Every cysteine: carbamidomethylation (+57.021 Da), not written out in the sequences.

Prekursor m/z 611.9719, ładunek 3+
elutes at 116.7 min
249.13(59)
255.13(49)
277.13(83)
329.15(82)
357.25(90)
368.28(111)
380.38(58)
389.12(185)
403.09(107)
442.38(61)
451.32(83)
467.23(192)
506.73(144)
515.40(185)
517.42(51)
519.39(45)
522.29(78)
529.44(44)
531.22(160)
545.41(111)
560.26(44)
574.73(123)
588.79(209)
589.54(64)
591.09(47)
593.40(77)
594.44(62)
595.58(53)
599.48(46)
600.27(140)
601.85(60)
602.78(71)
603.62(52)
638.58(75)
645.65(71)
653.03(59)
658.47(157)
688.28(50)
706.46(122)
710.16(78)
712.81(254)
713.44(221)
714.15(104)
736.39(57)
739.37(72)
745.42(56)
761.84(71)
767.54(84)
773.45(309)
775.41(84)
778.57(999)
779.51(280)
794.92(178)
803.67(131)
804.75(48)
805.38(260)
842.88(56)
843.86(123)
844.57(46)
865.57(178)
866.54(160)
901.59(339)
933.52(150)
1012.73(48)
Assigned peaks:
  545.41 y5
  658.47 y6
  773.45 y7
  901.59 y8
  451.32 y8(2+)
  515.40 y9(2+)
  329.15 b3
  706.46 b6
  805.38 b7
  933.52 b8
  467.23 b8(2+)
  531.22 b9(2+)
  588.79 b10(2+)
  745.42 b13(2+)
  794.92 b14(2+)
  844.57 b15(2+)
  688.28 b6-H2O
Assignment: DGRFDDVQQDIEAVVK
P(correct): 0.99
Modified residues: none
Molecular formula: C78H124N22O29
Monoisotopic mass: 1832.8905 Da
Bonds covered: 10 of 15
Neutral mass: 1832.894 Da
Stretches of unproven order: D1-R3, F4-D6, E12-A13

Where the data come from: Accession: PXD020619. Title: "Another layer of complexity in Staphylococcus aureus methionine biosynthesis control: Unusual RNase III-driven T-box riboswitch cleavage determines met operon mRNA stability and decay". The sample was sourced from Staphylococcus aureus subsp. aureus str. Newman. The protein sample was treated with trypsin for digestion. Precursor fragmentation: CID. The fragment scans are low resolution (about ±0.5 m/z).